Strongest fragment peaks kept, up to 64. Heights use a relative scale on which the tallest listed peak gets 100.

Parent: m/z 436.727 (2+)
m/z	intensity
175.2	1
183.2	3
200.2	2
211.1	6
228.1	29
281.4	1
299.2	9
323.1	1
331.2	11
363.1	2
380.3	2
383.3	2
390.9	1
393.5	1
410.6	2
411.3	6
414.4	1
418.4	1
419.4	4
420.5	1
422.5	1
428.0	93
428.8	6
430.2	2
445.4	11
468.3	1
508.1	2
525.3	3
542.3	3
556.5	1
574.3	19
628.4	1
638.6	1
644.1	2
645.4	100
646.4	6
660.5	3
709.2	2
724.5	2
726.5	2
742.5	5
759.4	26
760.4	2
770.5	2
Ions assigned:
331.2: y3 +PSK
445.4: y4 +N
574.3: y5 +E
645.4: y6 +A
759.4: y7 +N
228.1: b2 +IN
299.2: b3 +A
542.3: b5 +EN
726.5: b7 +PS
742.5: y7-NH3
211.1: b2-NH3
411.3: b4-NH3
525.3: b5-NH3
200.2: a2
428.0: prec-H2O++
646.4: y6 M+1
760.4: y7 M+1
Ranking:
1. INAENPSK	almost certain
Mods: none; Formula: C36H61N11O14; Calculated mass: 871.4399 Da; Backbone bonds with an ion: 6 of 7; Protein's organism: Bacillus subtilis; Neutral mass: 871.439 Da; Stretches of unproven order: P6-S7

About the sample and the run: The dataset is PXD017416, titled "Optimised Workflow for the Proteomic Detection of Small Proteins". The specimen is from Bacillus subtilis subsp. subtilis str. 168. Conditions of this sample: strain: 168 trp+; material: cells; extract: trypsin digest; method: LTQ Orbitrap Elite, CID. Peptides were generated by digestion with trypsin. Peptides were fragmented with CID. Fragment tolerance: 0.5 m/z.